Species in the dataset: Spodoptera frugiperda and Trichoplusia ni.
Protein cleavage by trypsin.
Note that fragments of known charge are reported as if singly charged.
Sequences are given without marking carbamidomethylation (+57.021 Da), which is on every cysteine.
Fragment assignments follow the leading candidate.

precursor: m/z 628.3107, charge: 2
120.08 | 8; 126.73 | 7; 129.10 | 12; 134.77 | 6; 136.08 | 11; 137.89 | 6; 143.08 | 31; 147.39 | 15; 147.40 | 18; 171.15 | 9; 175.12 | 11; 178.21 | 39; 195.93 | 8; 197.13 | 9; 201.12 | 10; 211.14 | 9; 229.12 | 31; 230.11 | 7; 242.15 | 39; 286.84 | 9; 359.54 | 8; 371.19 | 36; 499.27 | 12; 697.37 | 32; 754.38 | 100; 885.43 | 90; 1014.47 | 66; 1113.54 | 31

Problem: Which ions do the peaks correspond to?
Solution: y1 at 175.12; y5 at 697.37; y6 at 754.38; y7 at 885.43; y8 at 1014.47; y9 at 1113.54; b1 at 143.08; b2 at 242.15; b3 at 371.19; int. VE-CO at 201.12; int. VE at 229.12; Imm-Y at 136.08

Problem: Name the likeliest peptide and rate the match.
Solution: [+43.0058]-VVEMGPYVYR
ID confidence: 0.85